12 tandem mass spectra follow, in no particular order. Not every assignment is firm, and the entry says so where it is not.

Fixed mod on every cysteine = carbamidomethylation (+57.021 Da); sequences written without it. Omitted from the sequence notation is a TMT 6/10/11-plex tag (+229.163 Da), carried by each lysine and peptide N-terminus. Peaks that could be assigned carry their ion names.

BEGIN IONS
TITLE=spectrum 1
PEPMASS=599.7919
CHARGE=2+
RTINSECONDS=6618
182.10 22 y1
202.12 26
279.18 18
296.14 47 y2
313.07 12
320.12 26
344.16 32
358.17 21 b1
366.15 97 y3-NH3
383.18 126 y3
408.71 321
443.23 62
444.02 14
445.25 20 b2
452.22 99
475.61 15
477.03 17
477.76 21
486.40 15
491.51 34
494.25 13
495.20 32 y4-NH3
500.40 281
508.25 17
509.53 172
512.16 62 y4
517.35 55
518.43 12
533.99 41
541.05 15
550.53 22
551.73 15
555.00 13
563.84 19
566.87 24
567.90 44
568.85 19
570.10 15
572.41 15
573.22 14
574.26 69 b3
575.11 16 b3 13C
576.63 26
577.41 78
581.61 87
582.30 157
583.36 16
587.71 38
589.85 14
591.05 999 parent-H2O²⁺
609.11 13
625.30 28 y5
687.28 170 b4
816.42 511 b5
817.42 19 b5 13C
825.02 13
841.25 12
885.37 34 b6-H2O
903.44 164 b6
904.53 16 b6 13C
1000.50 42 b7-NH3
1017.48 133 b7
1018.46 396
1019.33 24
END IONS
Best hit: QSELESNY - 99%
Elemental formula: C48[13C]4H80N11[15N]O20 | Calculated monoisotopic mass: 1197.5716 Da

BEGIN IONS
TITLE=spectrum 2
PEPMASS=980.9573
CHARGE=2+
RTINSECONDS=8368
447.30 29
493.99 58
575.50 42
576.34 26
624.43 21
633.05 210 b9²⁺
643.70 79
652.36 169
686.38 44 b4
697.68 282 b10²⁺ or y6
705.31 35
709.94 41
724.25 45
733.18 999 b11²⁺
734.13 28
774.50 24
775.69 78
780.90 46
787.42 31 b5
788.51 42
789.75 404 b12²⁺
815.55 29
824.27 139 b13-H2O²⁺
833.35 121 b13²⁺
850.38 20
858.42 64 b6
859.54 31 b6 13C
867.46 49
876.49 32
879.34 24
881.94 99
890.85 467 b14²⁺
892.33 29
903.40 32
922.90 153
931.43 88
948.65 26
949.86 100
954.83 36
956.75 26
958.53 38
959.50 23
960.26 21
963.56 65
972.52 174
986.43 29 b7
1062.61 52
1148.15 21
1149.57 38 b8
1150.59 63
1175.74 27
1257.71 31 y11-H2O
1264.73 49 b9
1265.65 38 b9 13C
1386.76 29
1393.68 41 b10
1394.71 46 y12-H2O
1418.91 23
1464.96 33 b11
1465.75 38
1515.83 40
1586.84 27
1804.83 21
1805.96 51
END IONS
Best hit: AFTHTAQYDEAISDY - 99%
Elemental formula: C85[13C]4H126N19[15N]O30 | Calculated monoisotopic mass: 1959.9053 Da | Protein match: Bifunctional purine biosynthesis protein ATIC (Atic, O35567) | Position in protein: 178-192 | Species: Rattus norvegicus

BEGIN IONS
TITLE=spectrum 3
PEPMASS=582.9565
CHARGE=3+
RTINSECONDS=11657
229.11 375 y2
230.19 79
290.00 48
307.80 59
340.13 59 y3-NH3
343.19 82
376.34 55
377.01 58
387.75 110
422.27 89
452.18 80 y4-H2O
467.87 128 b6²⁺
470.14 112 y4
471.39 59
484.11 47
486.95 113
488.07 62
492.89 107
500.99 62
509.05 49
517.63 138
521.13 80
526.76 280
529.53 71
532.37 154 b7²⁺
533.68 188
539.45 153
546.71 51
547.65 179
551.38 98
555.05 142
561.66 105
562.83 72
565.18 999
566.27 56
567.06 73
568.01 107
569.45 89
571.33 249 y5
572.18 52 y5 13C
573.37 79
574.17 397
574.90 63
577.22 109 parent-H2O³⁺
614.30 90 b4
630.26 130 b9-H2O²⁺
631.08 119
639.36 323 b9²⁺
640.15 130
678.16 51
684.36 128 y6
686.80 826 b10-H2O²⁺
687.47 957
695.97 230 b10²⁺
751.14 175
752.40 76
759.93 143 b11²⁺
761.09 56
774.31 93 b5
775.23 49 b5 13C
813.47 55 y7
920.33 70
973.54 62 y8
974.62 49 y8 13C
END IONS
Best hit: SPEACCELTLQPL - 90%
Elemental formula: C71[13C]4H124N17[15N]O25S2 | Calculated monoisotopic mass: 1745.8531 Da | Protein match: Uroporphyrinogen decarboxylase (Urod, A0A9K3Y7K6) | Position in protein: 61-73 | Species: Rattus norvegicus

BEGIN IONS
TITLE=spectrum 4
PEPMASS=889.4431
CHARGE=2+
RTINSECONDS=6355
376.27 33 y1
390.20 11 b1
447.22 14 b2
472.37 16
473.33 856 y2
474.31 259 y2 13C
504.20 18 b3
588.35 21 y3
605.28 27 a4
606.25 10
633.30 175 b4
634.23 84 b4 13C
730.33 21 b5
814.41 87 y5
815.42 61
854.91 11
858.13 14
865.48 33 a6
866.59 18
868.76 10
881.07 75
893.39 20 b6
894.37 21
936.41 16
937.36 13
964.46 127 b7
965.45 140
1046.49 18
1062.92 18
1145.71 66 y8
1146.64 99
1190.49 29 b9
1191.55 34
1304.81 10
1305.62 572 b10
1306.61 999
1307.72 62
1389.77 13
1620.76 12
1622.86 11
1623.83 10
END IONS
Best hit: CGGEPYAPEDPK - 99%
Elemental formula: C72[13C]8H122N16[15N]2O25S | Calculated monoisotopic mass: 1776.8758 Da | Protein match: 4-trimethylaminobutyraldehyde dehydrogenase (Aldh9a1, Q9JLJ3) | Position in protein: 355-366 | Species: Rattus norvegicus

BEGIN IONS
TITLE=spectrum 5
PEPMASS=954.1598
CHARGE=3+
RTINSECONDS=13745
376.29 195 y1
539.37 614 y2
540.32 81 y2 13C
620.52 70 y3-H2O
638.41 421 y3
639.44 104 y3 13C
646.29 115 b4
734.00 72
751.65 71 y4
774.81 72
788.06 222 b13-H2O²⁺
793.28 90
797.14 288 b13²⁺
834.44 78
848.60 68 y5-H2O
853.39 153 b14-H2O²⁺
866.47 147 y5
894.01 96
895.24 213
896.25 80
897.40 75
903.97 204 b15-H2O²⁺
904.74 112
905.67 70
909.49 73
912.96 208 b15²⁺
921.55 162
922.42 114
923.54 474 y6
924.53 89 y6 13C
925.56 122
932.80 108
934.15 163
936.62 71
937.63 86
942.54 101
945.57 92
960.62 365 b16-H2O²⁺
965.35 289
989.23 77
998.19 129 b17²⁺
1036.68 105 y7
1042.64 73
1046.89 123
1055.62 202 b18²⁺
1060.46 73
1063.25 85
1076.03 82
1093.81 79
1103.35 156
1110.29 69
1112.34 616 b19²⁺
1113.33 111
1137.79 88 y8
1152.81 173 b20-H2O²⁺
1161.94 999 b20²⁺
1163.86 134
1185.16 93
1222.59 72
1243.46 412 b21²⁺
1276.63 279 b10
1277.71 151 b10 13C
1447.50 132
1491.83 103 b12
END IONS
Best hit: SVTEFN(-17.03)GDTITNTMTLGDIVYK - 45%; or SVTEFNGDTITN(-17.03)TMTLGDIVYK - 25%; or something unlisted - 30%
Too few site-determining ions to place the modification firmly.

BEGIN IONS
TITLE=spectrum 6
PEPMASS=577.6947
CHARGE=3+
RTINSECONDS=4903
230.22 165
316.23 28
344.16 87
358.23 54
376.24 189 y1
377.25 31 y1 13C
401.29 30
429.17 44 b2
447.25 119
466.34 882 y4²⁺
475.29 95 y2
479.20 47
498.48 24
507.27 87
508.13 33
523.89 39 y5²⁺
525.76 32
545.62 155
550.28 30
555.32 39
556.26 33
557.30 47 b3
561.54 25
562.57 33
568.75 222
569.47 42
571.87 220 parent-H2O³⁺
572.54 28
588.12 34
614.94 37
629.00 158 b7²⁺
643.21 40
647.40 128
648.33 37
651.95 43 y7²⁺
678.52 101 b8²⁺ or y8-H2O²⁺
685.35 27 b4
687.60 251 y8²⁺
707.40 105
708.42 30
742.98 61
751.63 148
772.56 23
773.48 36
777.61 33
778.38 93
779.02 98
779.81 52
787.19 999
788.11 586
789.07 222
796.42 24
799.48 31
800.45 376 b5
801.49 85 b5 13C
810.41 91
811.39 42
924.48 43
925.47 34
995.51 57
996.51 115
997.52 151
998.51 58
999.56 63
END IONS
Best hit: QAQQDKVVK - 99%
Elemental formula: C68[13C]12H138N17[15N]3O21 | Calculated monoisotopic mass: 1730.0659 Da | Protein match: Microsomal triglyceride transfer protein large subunit (Mttp, D4A1W8) | Position in protein: 179-187 | Species: Rattus norvegicus

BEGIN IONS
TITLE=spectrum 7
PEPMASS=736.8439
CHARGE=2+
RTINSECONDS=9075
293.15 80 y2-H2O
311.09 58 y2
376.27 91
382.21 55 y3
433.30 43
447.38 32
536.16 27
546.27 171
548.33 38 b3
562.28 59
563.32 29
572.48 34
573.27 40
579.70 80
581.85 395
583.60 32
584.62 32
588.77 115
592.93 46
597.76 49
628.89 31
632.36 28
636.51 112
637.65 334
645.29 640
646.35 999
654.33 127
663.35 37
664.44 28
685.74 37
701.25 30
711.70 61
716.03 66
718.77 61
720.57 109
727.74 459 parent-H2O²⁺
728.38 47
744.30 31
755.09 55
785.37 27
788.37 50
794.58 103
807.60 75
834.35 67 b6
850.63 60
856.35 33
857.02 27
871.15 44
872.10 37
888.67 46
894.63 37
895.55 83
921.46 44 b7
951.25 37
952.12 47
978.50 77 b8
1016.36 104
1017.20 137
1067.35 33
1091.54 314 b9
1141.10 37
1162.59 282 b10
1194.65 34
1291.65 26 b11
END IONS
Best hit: GNFGDNSGLAEY - 99%
Elemental formula: C61[13C]4H94N15[15N]O23 | Calculated monoisotopic mass: 1471.6782 Da | Protein match: 2-Hydroxyacid oxidase 1 (Hao1, B0BNF9) | Position in protein: 197-208 | Species: Rattus norvegicus

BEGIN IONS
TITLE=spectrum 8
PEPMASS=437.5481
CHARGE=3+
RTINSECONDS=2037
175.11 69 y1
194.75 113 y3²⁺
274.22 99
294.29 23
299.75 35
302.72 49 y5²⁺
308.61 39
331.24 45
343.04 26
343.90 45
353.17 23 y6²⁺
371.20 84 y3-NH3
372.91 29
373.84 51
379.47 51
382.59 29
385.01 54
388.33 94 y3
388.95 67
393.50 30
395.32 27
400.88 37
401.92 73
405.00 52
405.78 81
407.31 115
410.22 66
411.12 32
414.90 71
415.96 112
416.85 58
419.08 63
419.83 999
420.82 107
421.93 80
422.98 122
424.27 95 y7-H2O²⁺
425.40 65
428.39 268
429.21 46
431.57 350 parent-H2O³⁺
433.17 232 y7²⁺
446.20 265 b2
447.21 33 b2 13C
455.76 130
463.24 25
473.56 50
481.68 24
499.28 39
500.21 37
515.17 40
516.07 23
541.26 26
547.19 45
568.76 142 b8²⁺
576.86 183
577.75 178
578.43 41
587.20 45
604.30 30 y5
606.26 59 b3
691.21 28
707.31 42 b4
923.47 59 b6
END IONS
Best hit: TDCTSEGRR - 99%
Elemental formula: C47[13C]4H88N17[15N]O20S | Calculated monoisotopic mass: 1309.6248 Da | Protein match: Fibronectin (Fn1, A0A096P6L8) | Position in protein: 432-440 | Species: Rattus norvegicus

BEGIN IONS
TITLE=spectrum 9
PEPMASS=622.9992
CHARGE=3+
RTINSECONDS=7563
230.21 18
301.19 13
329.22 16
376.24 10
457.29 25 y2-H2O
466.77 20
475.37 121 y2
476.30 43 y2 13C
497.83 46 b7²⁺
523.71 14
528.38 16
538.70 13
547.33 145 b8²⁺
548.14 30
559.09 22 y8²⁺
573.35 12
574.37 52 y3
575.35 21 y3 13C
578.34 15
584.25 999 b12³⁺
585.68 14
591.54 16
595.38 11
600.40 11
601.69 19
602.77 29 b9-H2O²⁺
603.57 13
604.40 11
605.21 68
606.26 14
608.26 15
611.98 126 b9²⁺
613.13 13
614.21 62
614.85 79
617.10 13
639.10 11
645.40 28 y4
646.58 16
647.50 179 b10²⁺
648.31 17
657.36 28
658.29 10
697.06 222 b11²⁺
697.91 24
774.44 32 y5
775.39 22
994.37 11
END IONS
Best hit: M(+15.99)DSTANEVEAVKV - 90%
Elemental formula: C73[13C]8H137N17[15N]2O28S | Calculated monoisotopic mass: 1865.9810 Da | Protein match: Protein disulfide-isomerase (P4hb, P04785) | Position in protein: 427-439 | Species: Rattus norvegicus

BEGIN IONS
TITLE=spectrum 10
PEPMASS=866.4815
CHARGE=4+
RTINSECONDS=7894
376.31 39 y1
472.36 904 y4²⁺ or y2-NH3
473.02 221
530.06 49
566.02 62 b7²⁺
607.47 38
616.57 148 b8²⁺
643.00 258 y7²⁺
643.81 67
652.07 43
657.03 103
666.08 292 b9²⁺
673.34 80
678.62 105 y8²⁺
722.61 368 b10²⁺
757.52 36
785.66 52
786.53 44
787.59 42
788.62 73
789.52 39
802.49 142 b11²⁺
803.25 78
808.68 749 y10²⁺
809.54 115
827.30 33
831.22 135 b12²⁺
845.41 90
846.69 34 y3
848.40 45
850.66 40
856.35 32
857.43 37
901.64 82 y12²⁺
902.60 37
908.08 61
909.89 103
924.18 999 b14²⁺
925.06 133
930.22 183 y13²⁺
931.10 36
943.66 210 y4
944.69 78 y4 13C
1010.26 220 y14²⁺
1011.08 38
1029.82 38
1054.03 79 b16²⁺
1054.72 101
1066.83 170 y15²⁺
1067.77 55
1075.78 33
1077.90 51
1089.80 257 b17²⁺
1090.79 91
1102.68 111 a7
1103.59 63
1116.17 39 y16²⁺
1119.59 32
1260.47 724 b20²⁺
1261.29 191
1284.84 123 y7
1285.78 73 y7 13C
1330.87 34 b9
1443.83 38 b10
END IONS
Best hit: SAKEQGATVLCGGEPYAPEDPKLK selected as M+1 - 99%
Elemental formula: C142[13C]16H257N33[15N]4O46S | Calculated monoisotopic mass: 3460.9047 Da | Protein match: 4-trimethylaminobutyraldehyde dehydrogenase (Aldh9a1, Q9JLJ3) | Position in protein: 345-368 | Species: Rattus norvegicus

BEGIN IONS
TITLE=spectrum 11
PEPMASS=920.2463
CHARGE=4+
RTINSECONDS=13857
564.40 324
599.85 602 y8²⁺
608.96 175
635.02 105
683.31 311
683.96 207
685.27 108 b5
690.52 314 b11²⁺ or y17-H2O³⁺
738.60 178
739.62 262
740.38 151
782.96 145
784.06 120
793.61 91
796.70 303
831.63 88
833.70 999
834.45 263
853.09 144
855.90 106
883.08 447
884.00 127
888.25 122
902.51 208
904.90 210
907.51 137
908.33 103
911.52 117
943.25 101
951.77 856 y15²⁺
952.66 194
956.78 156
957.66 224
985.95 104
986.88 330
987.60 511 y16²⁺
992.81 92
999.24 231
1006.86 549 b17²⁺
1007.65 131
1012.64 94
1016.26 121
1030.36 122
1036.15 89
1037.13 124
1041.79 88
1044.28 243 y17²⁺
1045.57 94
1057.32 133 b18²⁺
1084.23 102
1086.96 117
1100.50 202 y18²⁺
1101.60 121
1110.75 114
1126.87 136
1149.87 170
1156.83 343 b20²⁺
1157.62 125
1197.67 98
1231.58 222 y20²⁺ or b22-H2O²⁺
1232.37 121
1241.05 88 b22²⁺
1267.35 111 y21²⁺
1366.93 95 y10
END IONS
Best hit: APSAEVEMTAYVILAHVTAQPAPN(+0.98)PEDLKR - 65%; or APSAEVEMTAYVILAHVTAQPAPNPEDLKR selected as M+1 - 10%; or something unlisted - 25%
A deamidated peptide is hard to tell from a heavier isotope of the unmodified one.

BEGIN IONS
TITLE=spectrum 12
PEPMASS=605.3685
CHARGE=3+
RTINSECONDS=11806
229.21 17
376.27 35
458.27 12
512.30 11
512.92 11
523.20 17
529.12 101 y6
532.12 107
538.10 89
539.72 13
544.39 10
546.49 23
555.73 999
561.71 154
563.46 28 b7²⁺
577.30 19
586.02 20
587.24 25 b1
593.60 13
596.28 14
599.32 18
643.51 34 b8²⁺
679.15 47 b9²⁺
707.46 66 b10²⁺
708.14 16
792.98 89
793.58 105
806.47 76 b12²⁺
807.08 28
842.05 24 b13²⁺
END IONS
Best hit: KGLIAAICAGPTAL - 90%
Elemental formula: C76[13C]8H146N18[15N]2O21S | Calculated monoisotopic mass: 1813.0901 Da | Protein match: Parkinson disease protein 7 homolog (Park7, O88767) | Position in protein: 99-112 | Species: Rattus norvegicus

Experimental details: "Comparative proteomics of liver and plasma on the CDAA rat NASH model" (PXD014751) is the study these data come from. Derived from Rattus norvegicus. Sample conditions: strain: Han Wistar (RjHan:WI); time: 12 weeks on diet; diet: CDAA and CSAA animals mixed in one TMT plex. The proteins had been digested by trypsin. Acquisition: CID on Orbitrap Fusion Lumos. Fragment m/z values are accurate only to about 0.5.